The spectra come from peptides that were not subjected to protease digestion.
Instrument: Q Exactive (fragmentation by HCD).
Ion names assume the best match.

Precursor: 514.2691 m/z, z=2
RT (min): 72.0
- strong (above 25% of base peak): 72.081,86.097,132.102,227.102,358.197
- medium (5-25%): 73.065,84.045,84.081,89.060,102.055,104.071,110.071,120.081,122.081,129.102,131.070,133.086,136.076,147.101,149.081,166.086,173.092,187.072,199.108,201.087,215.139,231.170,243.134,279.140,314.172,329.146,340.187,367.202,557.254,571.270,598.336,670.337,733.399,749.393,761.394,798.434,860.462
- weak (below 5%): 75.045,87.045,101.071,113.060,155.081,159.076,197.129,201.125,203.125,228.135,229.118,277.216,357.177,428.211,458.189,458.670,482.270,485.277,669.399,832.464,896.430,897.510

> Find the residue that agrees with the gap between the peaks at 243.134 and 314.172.
The observed gap, 71.038, agrees with the residue mass of alanine (A), 71.037.

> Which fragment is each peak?
132.102 (y1); 358.197 (y3); 243.134 (b2); 314.172 (b3); 571.270 (b5); 670.337 (b6); 896.430 (b8); 340.187 (y3-18); 749.393 (b7-18); 215.139 (a2); 173.092 (int EA-28); 197.129 (int VP); 199.108 (int PE-28); 201.087 (int EA); 227.102 (int PE); 228.135 (int QV); 329.146 (int AEQ); 357.177 (int EQV); 428.211 (int AEQV); 458.189 (int EAEQ); 72.081 (immonium V); 84.045 (immonium E-18); 86.097 (immonium L/I); 101.071 (immonium Q); 102.055 (immonium E)

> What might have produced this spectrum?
{"IEAEQVPEL": "98%"}

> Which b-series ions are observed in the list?
b2, b3, b5, b6 and b8.

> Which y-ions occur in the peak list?
y1 and y3.